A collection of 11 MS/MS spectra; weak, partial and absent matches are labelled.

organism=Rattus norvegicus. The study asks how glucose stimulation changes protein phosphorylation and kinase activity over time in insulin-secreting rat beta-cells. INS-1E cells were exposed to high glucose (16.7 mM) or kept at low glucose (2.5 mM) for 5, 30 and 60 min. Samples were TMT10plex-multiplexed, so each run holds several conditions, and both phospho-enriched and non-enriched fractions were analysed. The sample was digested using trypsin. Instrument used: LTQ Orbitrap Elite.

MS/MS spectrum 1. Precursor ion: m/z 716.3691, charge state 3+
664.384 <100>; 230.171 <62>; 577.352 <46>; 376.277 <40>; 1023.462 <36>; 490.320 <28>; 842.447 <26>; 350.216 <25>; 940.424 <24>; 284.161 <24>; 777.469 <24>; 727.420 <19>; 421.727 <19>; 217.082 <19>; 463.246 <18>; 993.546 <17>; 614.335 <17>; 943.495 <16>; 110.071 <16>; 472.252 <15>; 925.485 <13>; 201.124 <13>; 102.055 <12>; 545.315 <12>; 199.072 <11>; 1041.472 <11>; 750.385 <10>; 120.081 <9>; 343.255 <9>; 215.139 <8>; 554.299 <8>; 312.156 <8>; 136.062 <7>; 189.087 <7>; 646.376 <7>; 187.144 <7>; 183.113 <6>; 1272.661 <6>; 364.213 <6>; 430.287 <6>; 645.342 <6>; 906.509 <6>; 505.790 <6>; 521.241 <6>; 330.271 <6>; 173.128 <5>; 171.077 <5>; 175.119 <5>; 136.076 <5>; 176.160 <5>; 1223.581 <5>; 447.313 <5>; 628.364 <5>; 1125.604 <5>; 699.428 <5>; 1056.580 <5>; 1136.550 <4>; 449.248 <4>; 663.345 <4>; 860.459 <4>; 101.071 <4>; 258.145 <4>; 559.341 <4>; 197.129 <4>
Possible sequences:
1) [TMT6plex]-LSDS[Phospho]LDTLSEISSNK[TMT6plex] (99%)
Bonds covered: 12 of 14
Ions assigned: 664.384 y4, 230.171 cleaved tag, 577.352 y3, 376.277 y1, 1023.462 b7-H2O, 490.320 y2, 842.447 b6-H3PO4, 940.424 b6, 777.469 y5, 727.420 b5-H3PO4, 217.082 internal DT, 993.546 y7, 614.335 b4-H3PO4, 943.495 b7-H3PO4, 201.124 internal LS, 102.055 imm E, 545.315 b3, 199.072 internal DT-H2O, 1041.472 b7, 343.255 b1, 215.139 internal TL, 189.087 internal DT-CO, 646.376 y4-H2O, 187.144 internal TL-CO, 183.113 internal LS-H2O, 1272.661 b10-H3PO4, 430.287 b2, 906.509 y6, 173.128 internal LS-CO, 1223.581 b9-H2O, 1056.580 b8-H3PO4, 1136.550 b8-H2O, 559.341 y3-H2O, 197.129 internal TL-H2O

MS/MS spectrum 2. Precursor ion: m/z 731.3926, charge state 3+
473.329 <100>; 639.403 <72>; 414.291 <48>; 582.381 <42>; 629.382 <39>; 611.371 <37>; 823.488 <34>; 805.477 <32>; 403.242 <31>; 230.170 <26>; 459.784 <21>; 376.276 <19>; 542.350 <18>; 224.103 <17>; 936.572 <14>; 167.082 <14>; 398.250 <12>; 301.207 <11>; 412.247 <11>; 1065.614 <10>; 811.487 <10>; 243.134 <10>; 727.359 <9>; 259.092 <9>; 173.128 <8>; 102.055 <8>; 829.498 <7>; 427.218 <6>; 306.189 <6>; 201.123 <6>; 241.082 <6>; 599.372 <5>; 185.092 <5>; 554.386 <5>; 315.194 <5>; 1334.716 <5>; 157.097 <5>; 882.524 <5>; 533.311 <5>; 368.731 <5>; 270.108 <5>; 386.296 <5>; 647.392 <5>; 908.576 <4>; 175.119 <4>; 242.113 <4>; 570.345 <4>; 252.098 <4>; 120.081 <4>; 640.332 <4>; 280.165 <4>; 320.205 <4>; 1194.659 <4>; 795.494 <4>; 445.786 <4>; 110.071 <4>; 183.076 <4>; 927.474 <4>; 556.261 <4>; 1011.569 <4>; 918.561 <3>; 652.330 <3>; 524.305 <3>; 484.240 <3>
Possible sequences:
1) [TMT6plex]-ALPAGPSLEEASLSS[Phospho]PK[TMT6plex] (99%)
Bonds covered: 13 of 16
Ions assigned: 473.329 y2, 639.403 b5, 414.291 b2, 582.381 b4, 629.382 y4-H3PO4, 823.488 b7, 805.477 b7-H2O, 230.170 cleaved tag, 376.276 y1, 542.350 y3-H3PO4, 224.103 internal GPS-H2O, 936.572 b8, 167.082 internal PS-H2O, 301.207 b1, 1065.614 b9, 243.134 internal LE, 727.359 y4, 259.092 internal EE, 173.128 internal SL-CO, 102.055 imm E, 829.498 y6-H3PO4, 427.218 internal PSLE, 201.123 internal SL, 241.082 internal EE-H2O, 185.092 internal PS, 554.386 a4, 315.194 y4-H3PO4²⁺, 1334.716 b12-H2O, 157.097 internal PS-CO, 386.296 a2, 908.576 a8, 242.113 internal GPS, 640.332 y3, 1194.659 b10, 795.494 a7, 927.474 y6, 556.261 internal PSLEE, 918.561 b8-H2O

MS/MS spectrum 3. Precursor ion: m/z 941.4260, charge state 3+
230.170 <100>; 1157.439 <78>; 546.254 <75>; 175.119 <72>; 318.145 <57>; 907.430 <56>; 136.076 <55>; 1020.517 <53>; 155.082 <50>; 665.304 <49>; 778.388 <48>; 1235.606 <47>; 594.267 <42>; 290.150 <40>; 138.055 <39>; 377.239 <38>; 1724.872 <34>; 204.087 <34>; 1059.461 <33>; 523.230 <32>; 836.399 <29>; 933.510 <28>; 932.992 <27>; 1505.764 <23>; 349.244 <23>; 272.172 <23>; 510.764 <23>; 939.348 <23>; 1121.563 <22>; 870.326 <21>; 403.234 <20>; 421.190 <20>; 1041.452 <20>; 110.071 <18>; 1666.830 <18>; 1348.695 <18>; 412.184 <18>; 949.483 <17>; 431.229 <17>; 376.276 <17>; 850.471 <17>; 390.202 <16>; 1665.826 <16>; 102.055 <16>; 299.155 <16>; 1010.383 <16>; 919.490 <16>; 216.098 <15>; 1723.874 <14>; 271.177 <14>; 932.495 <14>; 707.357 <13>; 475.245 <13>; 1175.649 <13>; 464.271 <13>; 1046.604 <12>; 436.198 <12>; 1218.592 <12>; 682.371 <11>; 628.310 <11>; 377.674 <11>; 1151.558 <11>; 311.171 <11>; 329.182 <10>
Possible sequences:
1) [TMT6plex]-C[Carbamidomethyl]SS[Phospho]PESAEPGYINTLELAASTC[Carbamidomethyl]R (80%)
2) [TMT6plex]-C[Carbamidomethyl]S[Phospho]SPESAEPGYINTLELAASTC[Carbamidomethyl]R (15%)
Ions assigned (best match): 230.170 cleaved tag, 1157.439 b8, 546.254 b3-H3PO4, 175.119 y1, 318.145 internal PGY, 907.430 y8, 136.076 imm Y, 1020.517 y9, 155.082 internal PG, 665.304 y6, 778.388 y7, 1235.606 y11, 594.267 y5, 1059.461 b8-H3PO4, 523.230 y4, 510.764 y9²⁺, 939.348 b6-H2O, 1121.563 y10, 870.326 b5, 1666.830 y15 M+1, 1348.695 y12, 431.229 internal PGYI, 390.202 b1, 1665.826 y15, 102.055 imm E, 1010.383 b7-H2O, 216.098 internal NT, 436.198 y3, 311.171 internal INT-H2O, 329.182 internal INT

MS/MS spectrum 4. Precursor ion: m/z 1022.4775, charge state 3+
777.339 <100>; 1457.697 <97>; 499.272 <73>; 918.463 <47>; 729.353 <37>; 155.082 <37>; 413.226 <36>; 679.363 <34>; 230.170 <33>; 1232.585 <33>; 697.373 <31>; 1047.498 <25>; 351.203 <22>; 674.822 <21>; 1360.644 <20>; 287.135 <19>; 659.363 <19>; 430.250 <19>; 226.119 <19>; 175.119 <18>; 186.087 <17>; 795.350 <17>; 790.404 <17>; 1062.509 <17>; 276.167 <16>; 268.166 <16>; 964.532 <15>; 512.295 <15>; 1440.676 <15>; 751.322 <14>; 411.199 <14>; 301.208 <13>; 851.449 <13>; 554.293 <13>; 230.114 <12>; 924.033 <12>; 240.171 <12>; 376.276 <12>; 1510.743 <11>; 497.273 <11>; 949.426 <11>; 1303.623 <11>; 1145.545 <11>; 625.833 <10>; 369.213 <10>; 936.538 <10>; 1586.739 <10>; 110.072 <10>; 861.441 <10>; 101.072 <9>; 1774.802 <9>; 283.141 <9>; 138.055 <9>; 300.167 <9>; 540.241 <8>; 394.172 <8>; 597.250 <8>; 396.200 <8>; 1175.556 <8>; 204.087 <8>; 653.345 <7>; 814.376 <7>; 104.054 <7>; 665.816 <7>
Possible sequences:
1) [TMT6plex]-AES[Phospho]PTPGLTQGMEPGAGQEGAMFVHTR (99%)
Bonds covered: 22 of 26
Protein match: Vacuolar fusion protein MON1 homolog (Mon1a, B1WC06)
Residues: 29-55
Ions assigned: 777.339 b5-H2O, 1457.697 y14, 499.272 b3-H3PO4, 918.463 y8, 729.353 y14²⁺, 155.082 internal PG, 413.226 y3, 230.170 cleaved tag, 1232.585 y11, 697.373 b5-H3PO4, 1047.498 y9, 1360.644 y13, 287.135 internal TQG, 659.363 y5, 430.250 b2, 226.119 internal PGA, 175.119 y1, 186.087 internal QG, 795.350 b5, 790.404 y6, 1062.509 b8, 276.167 y2, 268.166 internal PGL, 964.532 b8-H3PO4, 512.295 y4, 1440.676 y14-NH3, 411.199 internal PGAGQ, 301.208 b1, 851.449 b7-H3PO4, 554.293 internal PGLTQG, 230.114 internal TQ, 1510.743 b13-H3PO4, 497.273 internal PGLTQ, 949.426 b7, 1303.623 y12, 1145.545 b9-H2O, 369.213 internal TPGL, 1586.739 y15, 110.072 imm H, 861.441 y7, 101.072 imm Q, 1774.802 y17, 283.141 internal PGAG, 540.241 internal PGAGQE, 597.250 b3, 396.200 y3-NH3, 1175.556 y10, 104.054 imm M

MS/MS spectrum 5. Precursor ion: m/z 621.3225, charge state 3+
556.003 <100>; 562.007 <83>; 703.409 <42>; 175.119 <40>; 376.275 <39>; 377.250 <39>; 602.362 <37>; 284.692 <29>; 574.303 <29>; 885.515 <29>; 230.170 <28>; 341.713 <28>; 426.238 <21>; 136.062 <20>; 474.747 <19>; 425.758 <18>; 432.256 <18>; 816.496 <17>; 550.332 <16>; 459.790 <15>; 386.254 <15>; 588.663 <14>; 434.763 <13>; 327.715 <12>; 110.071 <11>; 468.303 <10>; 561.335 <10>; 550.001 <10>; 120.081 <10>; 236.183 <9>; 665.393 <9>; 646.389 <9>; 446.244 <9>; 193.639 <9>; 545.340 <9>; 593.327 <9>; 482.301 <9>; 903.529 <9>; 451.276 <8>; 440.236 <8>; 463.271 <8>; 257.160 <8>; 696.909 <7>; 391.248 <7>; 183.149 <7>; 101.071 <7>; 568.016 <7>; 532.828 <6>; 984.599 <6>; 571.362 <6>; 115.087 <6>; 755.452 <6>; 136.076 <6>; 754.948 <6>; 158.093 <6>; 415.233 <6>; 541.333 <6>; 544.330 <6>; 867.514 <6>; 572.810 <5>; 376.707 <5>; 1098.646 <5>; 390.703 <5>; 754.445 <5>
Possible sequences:
1) [TMT6plex]-RLS[Phospho]NVS[Phospho]LTGLGTVR (99%)
Bonds covered: 9 of 13
Protein match: Serine/threonine-protein kinase D1 (Prkd1, Q9WTQ1)
Residues: 201-214
Ions assigned: 703.409 y7, 175.119 y1, 602.362 y6, 284.692 b3-H3PO4²⁺, 885.515 y9-H3PO4, 230.170 cleaved tag, 341.713 b4-H3PO4²⁺, 474.747 b6-H3PO4²⁺, 432.256 y4, 816.496 y8, 588.663 precursor-H3PO4³⁺, 193.639 b1²⁺, 545.340 y5, 440.236 b5²⁺, 257.160 y2-NH3, 391.248 b5-H3PO4²⁺, 158.093 y1-NH3, 415.233 y4-NH3, 390.703 b4²⁺

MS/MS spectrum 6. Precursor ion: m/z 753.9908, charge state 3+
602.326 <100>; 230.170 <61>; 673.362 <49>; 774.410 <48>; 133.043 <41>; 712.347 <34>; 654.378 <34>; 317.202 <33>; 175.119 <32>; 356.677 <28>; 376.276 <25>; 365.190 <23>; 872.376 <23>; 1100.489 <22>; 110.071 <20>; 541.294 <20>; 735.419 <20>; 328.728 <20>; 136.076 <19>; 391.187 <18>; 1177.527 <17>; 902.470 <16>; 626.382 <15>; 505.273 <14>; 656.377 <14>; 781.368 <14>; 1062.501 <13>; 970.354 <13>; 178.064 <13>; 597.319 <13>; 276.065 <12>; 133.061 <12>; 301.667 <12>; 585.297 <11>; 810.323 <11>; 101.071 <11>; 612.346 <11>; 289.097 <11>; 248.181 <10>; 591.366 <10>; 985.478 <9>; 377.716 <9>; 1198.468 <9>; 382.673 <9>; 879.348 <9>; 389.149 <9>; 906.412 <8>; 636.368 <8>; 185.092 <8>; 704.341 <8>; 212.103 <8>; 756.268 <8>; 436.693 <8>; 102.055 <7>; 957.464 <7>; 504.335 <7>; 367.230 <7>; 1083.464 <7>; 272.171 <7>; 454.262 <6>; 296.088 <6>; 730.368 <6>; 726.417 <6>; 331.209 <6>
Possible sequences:
1) [TMT6plex]-SPS[Phospho]NDC[Carbamidomethyl]LDC[Carbamidomethyl]QTAPSSGVR (90%)
2) [TMT6plex]-S[Phospho]PSNDC[Carbamidomethyl]LDC[Carbamidomethyl]QTAPSSGVR (5%)
Bonds covered: 12 of 17
Protein match: Family with sequence similarity 135, member A (Fam135a, A0A8I5ZQV8)
Residues: 664-681
Ions assigned (best match): 602.326 y6, 230.170 cleaved tag, 673.362 y7, 774.410 y8, 133.043 imm C(cam), 712.347 b5-H3PO4, 317.202 b1, 175.119 y1, 872.376 b6-H3PO4, 1100.489 b8-H3PO4, 1177.527 y11, 902.470 y9, 505.273 y5, 1062.501 y10, 970.354 b6, 597.319 b4-H3PO4, 276.065 internal DC[Carbamidomethyl], 301.667 y6²⁺, 585.297 y6-NH3, 810.323 b5, 101.071 imm Q, 289.097 internal C[Carbamidomethyl]Q, 1198.468 b8, 389.149 internal DC[Carbamidomethyl]L, 185.092 internal PS, 331.209 y3

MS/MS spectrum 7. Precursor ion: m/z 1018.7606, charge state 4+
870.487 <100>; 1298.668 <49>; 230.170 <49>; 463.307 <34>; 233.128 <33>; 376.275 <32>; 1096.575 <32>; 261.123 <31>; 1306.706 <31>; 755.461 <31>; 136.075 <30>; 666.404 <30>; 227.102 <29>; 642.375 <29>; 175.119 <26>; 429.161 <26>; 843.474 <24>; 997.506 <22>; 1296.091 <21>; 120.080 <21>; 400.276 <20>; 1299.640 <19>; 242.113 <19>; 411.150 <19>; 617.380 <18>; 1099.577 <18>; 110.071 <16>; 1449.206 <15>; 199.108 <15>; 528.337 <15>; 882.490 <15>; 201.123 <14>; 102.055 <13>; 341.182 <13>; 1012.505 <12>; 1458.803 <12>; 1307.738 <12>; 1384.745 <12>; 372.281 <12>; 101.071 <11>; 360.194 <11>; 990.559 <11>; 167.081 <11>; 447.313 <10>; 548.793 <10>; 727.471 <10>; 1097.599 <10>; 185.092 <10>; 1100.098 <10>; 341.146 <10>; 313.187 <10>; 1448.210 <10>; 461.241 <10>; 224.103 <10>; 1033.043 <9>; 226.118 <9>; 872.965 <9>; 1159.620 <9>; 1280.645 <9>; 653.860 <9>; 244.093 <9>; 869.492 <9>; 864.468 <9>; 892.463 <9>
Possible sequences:
1) [TMT6plex]-GIQNIDPESDPYVTPGSVLGGTATS[Phospho]PIVDTDHQLLR (35%)
2) [TMT6plex]-GIQNIDPES[Phospho]DPYVTPGSVLGGTATSPIVDTDHQLLR (20%)
3) [TMT6plex]-GIQNIDPESDPYVT[Phospho]PGSVLGGTATSPIVDTDHQLLR (15%)
4) [TMT6plex]-GIQNIDPESDPYVTPGS[Phospho]VLGGTATSPIVDTDHQLLR (10%)
Ions assigned (best match): 870.487 b6, 230.170 cleaved tag, 233.128 internal PY-CO, 1096.575 b8, 261.123 internal PY, 1306.706 y11, 755.461 b5, 136.075 imm Y, 666.404 y5, 227.102 internal PE, 642.375 b4, 175.119 y1, 429.161 internal DPES, 997.506 y8, 400.276 b2, 242.113 internal PGS, 110.071 imm H, 199.108 internal TP, 528.337 b3, 882.490 y7, 201.123 internal VT, 102.055 imm E, 341.182 internal PGSV, 372.281 a2, 101.071 imm Q, 360.194 internal PYV, 548.793 y9²⁺, 727.471 a5, 461.241 internal PYVT, 224.103 internal PGS-H2O, 1280.645 b10-H2O, 653.860 y11²⁺, 864.468 y7-H2O

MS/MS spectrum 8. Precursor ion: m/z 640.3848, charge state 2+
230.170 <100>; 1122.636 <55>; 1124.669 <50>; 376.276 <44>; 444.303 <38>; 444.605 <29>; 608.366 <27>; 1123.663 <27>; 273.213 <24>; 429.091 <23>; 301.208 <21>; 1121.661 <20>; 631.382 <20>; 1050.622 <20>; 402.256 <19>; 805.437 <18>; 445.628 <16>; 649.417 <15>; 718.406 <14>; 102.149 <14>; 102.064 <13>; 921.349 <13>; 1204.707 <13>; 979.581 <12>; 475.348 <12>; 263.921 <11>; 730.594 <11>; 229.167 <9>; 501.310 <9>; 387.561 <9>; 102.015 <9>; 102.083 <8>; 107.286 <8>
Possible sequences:
1) [TMT6plex]-ATGTASSVK[TMT6plex] (99%)
Bonds covered: 6 of 8
Protein match: G-patch domain and KOW motifs-containing protein (Gpkow, G3V8Z3)
Residues: 317-325
Ions assigned: 376.276 y1, 273.213 a1, 301.208 b1, 631.382 precursor-H2O²⁺, 402.256 b2, 805.437 b7, 649.417 y4, 718.406 b6, 979.581 y8, 475.348 y2

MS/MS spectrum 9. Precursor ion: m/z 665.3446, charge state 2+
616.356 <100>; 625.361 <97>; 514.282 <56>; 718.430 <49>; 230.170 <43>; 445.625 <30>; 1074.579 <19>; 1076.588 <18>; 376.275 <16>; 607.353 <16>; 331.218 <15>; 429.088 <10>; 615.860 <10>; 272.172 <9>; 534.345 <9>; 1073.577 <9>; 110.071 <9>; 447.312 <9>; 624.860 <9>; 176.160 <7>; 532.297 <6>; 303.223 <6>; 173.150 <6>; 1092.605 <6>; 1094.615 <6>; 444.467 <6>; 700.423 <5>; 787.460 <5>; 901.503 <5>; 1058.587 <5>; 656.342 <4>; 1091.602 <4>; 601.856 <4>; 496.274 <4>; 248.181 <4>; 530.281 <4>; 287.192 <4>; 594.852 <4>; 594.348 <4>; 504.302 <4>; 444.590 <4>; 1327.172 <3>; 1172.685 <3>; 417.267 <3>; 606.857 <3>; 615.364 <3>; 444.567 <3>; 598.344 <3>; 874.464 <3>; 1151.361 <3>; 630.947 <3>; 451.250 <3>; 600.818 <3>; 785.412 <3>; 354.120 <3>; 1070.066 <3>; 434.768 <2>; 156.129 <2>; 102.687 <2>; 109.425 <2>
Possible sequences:
1) [TMT6plex]-TNS[Phospho]PSSAK[TMT6plex] (98%)
Bonds covered: 5 of 7
Protein match: E3 ubiquitin-protein ligase TRIP12 (Trip12, F1LP64)
Residues: 83-90
Ions assigned: 616.356 precursor-H3PO4²⁺, 514.282 b3-H3PO4, 718.430 y5, 230.170 cleaved tag, 376.275 y1, 331.218 b1, 534.345 y3, 447.312 y2, 303.223 a1, 700.423 y5-H2O, 656.342 precursor-H2O²⁺, 417.267 a2, 451.250 y7-H3PO4²⁺

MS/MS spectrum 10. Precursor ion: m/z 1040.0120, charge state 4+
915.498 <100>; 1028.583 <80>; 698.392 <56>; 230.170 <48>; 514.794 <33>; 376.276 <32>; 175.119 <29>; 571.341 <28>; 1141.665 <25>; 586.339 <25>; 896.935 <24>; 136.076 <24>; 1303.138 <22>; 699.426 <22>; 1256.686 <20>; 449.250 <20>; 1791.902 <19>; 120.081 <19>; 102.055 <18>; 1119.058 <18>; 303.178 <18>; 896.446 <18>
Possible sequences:
1) [TMT6plex]-LQDISELLASGVGLSES[Phospho]EVEPDGEHNTTELPQAVAGR (30%)
2) [TMT6plex]-LQDISELLASGVGLS[Phospho]ESEVEPDGEHNTTELPQAVAGR (30%)
3) [TMT6plex]-LQDISELLAS[Phospho]GVGLSESEVEPDGEHNTTELPQAVAGR (20%)
Ions assigned (best match): 915.498 b6, 1028.583 b7, 698.392 y7, 230.170 cleaved tag, 175.119 y1, 1141.665 b8, 586.339 b3, 699.426 b4, 102.055 imm E, 303.178 y3

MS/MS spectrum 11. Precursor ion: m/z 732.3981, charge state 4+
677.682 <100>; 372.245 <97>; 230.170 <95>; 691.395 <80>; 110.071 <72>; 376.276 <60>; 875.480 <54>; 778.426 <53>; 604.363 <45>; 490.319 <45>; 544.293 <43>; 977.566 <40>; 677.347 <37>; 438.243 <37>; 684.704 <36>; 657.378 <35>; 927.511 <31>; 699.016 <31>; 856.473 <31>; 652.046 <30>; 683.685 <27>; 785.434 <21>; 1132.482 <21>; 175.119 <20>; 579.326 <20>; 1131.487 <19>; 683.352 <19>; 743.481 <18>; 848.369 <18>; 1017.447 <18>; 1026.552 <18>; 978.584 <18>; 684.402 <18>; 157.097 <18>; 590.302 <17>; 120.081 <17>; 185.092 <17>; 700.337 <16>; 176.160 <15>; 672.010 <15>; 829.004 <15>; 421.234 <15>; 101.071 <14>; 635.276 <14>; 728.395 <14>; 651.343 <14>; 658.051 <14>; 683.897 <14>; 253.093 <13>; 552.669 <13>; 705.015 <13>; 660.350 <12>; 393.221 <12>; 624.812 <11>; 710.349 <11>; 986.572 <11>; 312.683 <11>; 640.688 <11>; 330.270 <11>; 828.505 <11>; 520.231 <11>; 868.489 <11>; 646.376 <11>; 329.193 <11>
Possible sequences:
1) [TMT6plex]-SK[TMT6plex]S[Phospho]PEK[TMT6plex]ELSPSNPSSNNK[TMT6plex] (80%)
2) [TMT6plex]-S[Phospho]K[TMT6plex]SPEK[TMT6plex]ELSPSNPSSNNK[TMT6plex] (10%)
Protein match: Zinc finger protein 318 (Zfp318, F1M0H0)
Residues: 1200-1217
Ions assigned (best match): 372.245 b3-H3PO4²⁺, 230.170 cleaved tag, 691.395 y4, 376.276 y1, 875.480 y6, 778.426 y5, 604.363 y3, 490.319 y2, 977.566 b12-H3PO4²⁺, 438.243 y6²⁺, 684.704 b12³⁺, 743.481 b3-H3PO4, 1026.552 b12²⁺, 829.004 b9-H3PO4²⁺ M+1, 421.234 b3²⁺, 828.505 b9-H3PO4²⁺, 868.489 b9-H2O²⁺